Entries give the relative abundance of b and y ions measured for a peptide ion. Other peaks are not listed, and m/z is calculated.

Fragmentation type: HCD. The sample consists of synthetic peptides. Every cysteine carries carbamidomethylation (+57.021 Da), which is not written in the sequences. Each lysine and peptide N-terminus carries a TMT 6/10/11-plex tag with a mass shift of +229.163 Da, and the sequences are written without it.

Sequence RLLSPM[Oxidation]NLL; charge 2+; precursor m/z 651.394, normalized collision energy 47
  '132.102' '241' "y1"
  '245.186' '259' "y2"
  '350.239' '793' "b4(2+)"
  '386.271' '879' "b1"
  '398.766' '1000' "b5(2+)"
  '472.283' '638' "b6(2+)"
  '499.355' '310' "b2"
  '529.305' '190' "b7(2+)"
  '612.439' '362' "b3"
  '699.471' '552' "b4"
  '796.524' '224' "b5"
  '943.560' '69' "b6"

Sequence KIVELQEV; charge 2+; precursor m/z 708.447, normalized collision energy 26
  '118.086' '20' "y1"
  '247.129' '20' "y2"
  '375.187' '40' "y3"
  '464.815' '240' "b4(2+)"
  '488.271' '10' "y4"
  '521.357' '240' "b5(2+)"
  '585.387' '750' "b6(2+)"
  '587.428' '30' "b1"
  '649.908' '1000' "b7(2+)"
  '799.581' '40' "b3"
  '928.623' '60' "b4"
  '1041.707' '70' "b5"
  '1169.766' '40' "b6"

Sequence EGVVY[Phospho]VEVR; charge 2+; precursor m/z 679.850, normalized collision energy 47
  '175.119' '1000' "y1"
  '274.187' '840' "y2"
  '359.213' '300' "b1"
  '403.230' '60' "y3"
  '416.234' '450' "b2"
  '502.298' '60' "y4"
  '515.303' '850' "b3"
  '614.371' '720' "b4"
  '745.328' '20' "y5"
  '844.396' '20' "y6"
  '857.401' '190' "b5"
  '956.469' '20' "b6"
  '1000.486' '40' "y8"

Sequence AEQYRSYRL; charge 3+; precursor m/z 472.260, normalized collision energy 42
  '132.102' '70' "y1"
  '288.203' '70' "y2"
  '301.207' '600' "b1"
  '430.250' '1000' "b2"
  '439.240' '240' "b5(2+)"
  '451.266' '120' "y3"
  '482.756' '120' "b6(2+)"
  '493.264' '70' "y7(2+)"
  '538.298' '490' "y4"
  '557.786' '30' "y8(2+)"
  '558.308' '530' "b3"
  '564.288' '540' "b7(2+)"
  '721.372' '100' "b4"

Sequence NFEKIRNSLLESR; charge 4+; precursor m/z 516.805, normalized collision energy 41
  '175.119' '320' "y1"
  '252.642' '20' "y4(2+)"
  '262.151' '1000' "y2"
  '344.213' '170' "b1"
  '391.194' '190' "y3"
  '416.261' '100' "b6(3+)"
  '454.275' '50' "b7(3+)"
  '482.298' '60' "y10(3+)"
  '483.286' '140' "b8(3+)"
  '487.773' '20' "y8(2+)"
  '489.295' '510' "b4(2+)"
  '491.282' '150' "b2"
  '504.278' '380' "y4"
  '520.980' '120' "b9(3+)"
  '525.312' '10' "y11(3+)"
  '544.315' '40' "y9(2+)"
  '545.837' '180' "b5(2+)"
  '558.675' '120' "b10(3+)"
  '601.689' '150' "b11(3+)"
  '617.362' '140' "y5"
  '620.324' '140' "b3"
  '680.909' '20' "b7(2+)"
  '704.394' '160' "y6"
  '722.943' '10' "y10(2+)"
  '724.425' '50' "b8(2+)"
  '780.967' '80' "b9(2+)"
  '818.437' '180' "y7"

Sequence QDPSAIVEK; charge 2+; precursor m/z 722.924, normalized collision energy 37
  '358.229' '220' "b1"
  '359.239' '20' "y4(2+)"
  '376.276' '230' "y1"
  '473.256' '1000' "b2"
  '505.318' '190' "y2"
  '570.308' '10' "b3"
  '604.387' '210' "y3"
  '657.341' '50' "b4"
  '717.471' '90' "y4"
  '728.378' '150' "b5"
  '788.508' '60' "y5"
  '841.462' '140' "b6"
  '875.540' '40' "y6"
  '940.530' '80' "b7"
  '972.593' '560' "y7"
  '1069.573' '60' "b8"
  '1087.620' '100' "y8"